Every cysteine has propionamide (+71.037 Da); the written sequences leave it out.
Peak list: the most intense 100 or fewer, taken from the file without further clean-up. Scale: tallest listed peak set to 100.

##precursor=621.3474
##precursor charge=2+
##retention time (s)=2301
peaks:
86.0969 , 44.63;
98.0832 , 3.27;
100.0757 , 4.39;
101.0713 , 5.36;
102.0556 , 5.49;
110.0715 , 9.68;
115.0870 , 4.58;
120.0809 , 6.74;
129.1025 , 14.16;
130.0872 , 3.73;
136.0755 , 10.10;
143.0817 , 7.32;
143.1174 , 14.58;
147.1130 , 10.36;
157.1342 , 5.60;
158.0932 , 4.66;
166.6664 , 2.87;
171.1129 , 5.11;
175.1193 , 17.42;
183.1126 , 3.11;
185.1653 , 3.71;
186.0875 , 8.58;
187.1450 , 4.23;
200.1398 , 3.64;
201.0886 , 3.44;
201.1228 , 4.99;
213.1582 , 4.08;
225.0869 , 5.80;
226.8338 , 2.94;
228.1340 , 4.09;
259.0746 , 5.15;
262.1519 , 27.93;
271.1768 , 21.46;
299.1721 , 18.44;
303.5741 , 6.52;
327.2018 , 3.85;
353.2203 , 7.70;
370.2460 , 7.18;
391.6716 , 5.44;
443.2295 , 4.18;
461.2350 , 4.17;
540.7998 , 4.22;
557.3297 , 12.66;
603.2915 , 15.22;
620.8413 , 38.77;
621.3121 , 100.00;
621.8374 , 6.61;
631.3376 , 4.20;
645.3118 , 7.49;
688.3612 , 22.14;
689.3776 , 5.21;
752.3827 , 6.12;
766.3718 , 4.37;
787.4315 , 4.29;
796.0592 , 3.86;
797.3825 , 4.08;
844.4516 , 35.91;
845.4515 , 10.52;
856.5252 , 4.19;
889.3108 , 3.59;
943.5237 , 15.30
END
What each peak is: y1 +K = 147.1130, y4 +QGE = 461.2350, y6 +GI = 631.3376, y7 +G = 688.3612, y8 +V = 787.4315, y9 +G = 844.4516, y10 +V = 943.5237, b3 +AGG = 186.0875, b4 +L = 299.1721, y1-H2O = 129.1025, y1-NH3 = 130.0872, y4-H2O = 443.2295, a2 = 101.0713, a3 = 158.0932, a4 = 271.1768, GGL internal = 228.1340, GGLV internal = 327.2018, Imm-L/I = 86.0969, Imm-E = 102.0556, y9 13C = 845.4515
ID: AGGLVGVGGIQGEK - 99%
Mods: none
Molecular formula: C53H92N16O18
Calculated monoisotopic mass: 1240.6776 Da
Precursor error: +2.2 ppm
Matched intensity: 38%
Bonds covered: 8 of 13
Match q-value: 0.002
Protein: KRT18 protein (KRT18, A6H7D3)
Protein positions: 80-93
Taxon: Bos taurus
Neutral mass: 1240.680 Da
Cleavage: one end was not made by the enzyme

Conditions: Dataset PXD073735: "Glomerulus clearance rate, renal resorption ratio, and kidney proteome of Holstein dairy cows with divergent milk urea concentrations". Material from Bos taurus was analysed. Sample conditions: strain: German Holstein; material: kidney cortex and medulla; medium: total mixed ration, 15% crude protein. The peptides come from proteins digested with trypsin. Analysis was carried out on Q Exactive HF.